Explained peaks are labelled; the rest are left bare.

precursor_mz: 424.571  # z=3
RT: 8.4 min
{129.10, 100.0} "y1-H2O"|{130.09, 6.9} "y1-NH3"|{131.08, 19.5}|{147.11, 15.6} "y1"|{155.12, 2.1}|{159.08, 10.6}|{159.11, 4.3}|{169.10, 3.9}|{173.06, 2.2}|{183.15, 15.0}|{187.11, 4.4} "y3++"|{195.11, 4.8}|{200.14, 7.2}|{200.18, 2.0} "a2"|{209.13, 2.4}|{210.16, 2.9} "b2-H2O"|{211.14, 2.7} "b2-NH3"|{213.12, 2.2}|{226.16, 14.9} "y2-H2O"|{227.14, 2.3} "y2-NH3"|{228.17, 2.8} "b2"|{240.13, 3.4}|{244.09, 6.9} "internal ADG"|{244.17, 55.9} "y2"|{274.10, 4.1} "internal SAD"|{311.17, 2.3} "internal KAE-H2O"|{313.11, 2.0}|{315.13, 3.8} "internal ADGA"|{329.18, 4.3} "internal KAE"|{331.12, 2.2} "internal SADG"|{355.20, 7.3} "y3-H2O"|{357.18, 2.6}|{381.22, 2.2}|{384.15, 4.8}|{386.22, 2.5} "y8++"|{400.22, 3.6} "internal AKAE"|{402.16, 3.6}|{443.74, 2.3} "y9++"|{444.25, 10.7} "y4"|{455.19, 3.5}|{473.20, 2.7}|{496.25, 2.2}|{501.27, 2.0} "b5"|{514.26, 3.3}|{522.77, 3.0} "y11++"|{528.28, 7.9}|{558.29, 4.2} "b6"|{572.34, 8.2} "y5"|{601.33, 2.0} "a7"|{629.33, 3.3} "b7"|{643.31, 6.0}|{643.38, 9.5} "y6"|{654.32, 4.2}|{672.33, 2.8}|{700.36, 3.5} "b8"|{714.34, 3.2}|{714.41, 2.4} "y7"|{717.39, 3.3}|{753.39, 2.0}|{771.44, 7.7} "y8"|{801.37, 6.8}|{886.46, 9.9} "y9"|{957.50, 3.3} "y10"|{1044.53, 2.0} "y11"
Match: KVSADGAAKAEPK
Assignment confidence: 99%
Mods: none
Chemical formula: C54H94N16O19
Calculated monoisotopic mass: 1270.6881 Da
Intensity explained: 70%
Backbone bonds with an ion: 11 of 12
Measured neutral mass: 1270.691 Da
Stretches of unproven order: K1-V2

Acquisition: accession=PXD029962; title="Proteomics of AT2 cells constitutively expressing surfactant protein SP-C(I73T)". Species of origin: Mus musculus. Recorded for this sample: strain: C57BL/6J; material: isolated lung alveolar type 2 cells; genotype: wild type (WT/CreERT). Digestion was done with trypsin. Instrument: Q Exactive HF, HCD.